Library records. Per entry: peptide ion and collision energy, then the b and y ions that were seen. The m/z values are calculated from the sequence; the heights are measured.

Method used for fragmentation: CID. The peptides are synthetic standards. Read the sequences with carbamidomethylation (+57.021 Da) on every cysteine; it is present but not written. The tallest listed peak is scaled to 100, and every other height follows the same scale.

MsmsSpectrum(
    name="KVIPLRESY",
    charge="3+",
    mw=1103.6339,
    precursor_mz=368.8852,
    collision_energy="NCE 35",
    peaks={
    171.13: (4, "b3^2"),
    182.08: (28, "y1"),
    219.66: (2, "b4^2"),
    228.17: (1, "b2"),
    269.11: (3, "y2"),
    276.20: (3, "b5^2"),
    277.63: (1, "y4^2"),
    334.17: (3, "y5^2"),
    341.25: (16, "b3"),
    354.25: (22, "b6^2"),
    382.70: (6, "y6^2"),
    398.16: (3, "y3"),
    418.77: (11, "b7^2"),
    438.31: (13, "b4"),
    439.24: (9, "y7^2"),
    462.29: (100, "b8^2"),
    551.39: (1, "b5"),
    554.26: (20, "y4"),
    667.34: (1, "y5"),
    764.39: (1, "y6")
}
)

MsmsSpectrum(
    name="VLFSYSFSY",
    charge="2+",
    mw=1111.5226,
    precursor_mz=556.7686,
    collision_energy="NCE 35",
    peaks={
    182.08: (74, "y1"),
    213.16: (17, "b2"),
    269.11: (25, "y2"),
    360.23: (8, "b3"),
    416.18: (35, "y3"),
    447.26: (26, "b4"),
    503.21: (97, "y4"),
    610.32: (83, "b5"),
    666.28: (25, "y5"),
    697.36: (13, "b6"),
    753.31: (19, "y6"),
    844.42: (13, "b7"),
    900.38: (16, "y7"),
    931.46: (100, "b8")
}
)

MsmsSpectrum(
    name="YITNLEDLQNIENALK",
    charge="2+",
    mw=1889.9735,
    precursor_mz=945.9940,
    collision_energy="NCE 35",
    peaks={
    277.15: (2, "b2"),
    331.23: (5, "y3"),
    378.20: (3, "b3"),
    445.28: (20, "y4"),
    465.26: (1, "y8^2"),
    492.25: (7, "b4"),
    521.80: (1, "y9^2"),
    574.32: (54, "y5"),
    579.31: (1, "y10^2"),
    605.33: (19, "b5"),
    687.40: (24, "y6"),
    700.38: (5, "y12^2"),
    734.37: (16, "b6"),
    757.40: (2, "y13^2"),
    801.45: (73, "y7"),
    807.92: (48, "y14^2"),
    849.40: (21, "b7"),
    864.46: (3, "y15^2"),
    929.51: (75, "y8"),
    962.48: (12, "b8"),
    1042.59: (37, "y9"),
    1090.54: (24, "b9"),
    1157.62: (78, "y10"),
    1204.58: (11, "b10"),
    1286.66: (100, "y11"),
    1317.67: (38, "b11"),
    1399.74: (18, "y12"),
    1446.71: (17, "b12"),
    1513.79: (13, "y13"),
    1560.75: (7, "b13"),
    1614.83: (22, "y14"),
    1631.79: (10, "b14"),
    1727.92: (11, "y15"),
    1744.88: (17, "b15")
}
)

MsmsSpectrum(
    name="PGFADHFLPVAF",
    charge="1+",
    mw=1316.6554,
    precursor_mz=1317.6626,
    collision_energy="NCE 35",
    peaks={
    373.19: (1, "b4"),
    433.24: (1, "y4"),
    488.21: (5, "b5"),
    546.33: (1, "y5"),
    625.27: (7, "b6"),
    693.40: (1, "y6"),
    772.34: (28, "b7"),
    830.46: (11, "y7"),
    885.43: (100, "b8"),
    945.48: (1, "y8"),
    982.48: (3, "b9"),
    1016.52: (1, "y9"),
    1081.55: (26, "b10"),
    1152.58: (52, "b11"),
    1163.59: (2, "y10"),
    1220.61: (1, "y11")
}
)

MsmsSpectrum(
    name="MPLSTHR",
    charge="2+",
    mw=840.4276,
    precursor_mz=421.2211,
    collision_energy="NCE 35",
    peaks={
    175.12: (19, "y1"),
    229.10: (7, "b2"),
    250.63: (2, "y4^2"),
    307.17: (19, "y5^2"),
    312.18: (11, "y2"),
    334.17: (6, "b6^2"),
    342.18: (16, "b3"),
    355.70: (100, "y6^2"),
    429.22: (2, "b4"),
    500.26: (30, "y4"),
    530.26: (3, "b5"),
    613.34: (33, "y5"),
    667.32: (9, "b6"),
    710.39: (39, "y6")
}
)

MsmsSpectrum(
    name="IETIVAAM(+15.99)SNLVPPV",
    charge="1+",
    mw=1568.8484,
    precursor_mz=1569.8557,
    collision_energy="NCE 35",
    peaks={
    698.41: (1, "b7"),
    845.44: (1, "b8"),
    872.45: (1, "y8"),
    932.48: (1, "b9"),
    1046.52: (4, "b10"),
    1113.60: (1, "y11"),
    1159.60: (20, "b11"),
    1226.68: (1, "y12"),
    1258.67: (100, "b12")
}
)

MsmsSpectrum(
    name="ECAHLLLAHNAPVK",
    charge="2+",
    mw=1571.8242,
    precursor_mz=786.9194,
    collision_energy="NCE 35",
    peaks={
    246.18: (3, "y2"),
    290.08: (1, "b2"),
    343.23: (37, "y3"),
    361.12: (2, "b3"),
    414.27: (9, "y4"),
    419.22: (1, "b7^2"),
    425.25: (6, "y8^2"),
    498.18: (15, "b4"),
    523.27: (2, "b9^2"),
    528.31: (47, "y5"),
    538.33: (9, "y10^2"),
    580.29: (15, "b10^2"),
    606.86: (63, "y11^2"),
    611.26: (62, "b5"),
    615.81: (21, "b11^2"),
    642.38: (26, "y12^2"),
    664.33: (18, "b12^2"),
    665.37: (63, "y6"),
    713.87: (91, "b13^2"),
    722.40: (61, "y13^2"),
    724.34: (49, "b6"),
    736.41: (99, "y7"),
    837.43: (39, "b7"),
    849.49: (98, "y8"),
    908.47: (36, "b8"),
    962.58: (100, "y9"),
    1045.52: (25, "b9"),
    1075.66: (58, "y10"),
    1159.57: (21, "b10"),
    1212.72: (43, "y11"),
    1230.60: (53, "b11"),
    1283.76: (4, "y12"),
    1327.66: (1, "b12"),
    1426.73: (6, "b13"),
    1443.79: (5, "y13")
}
)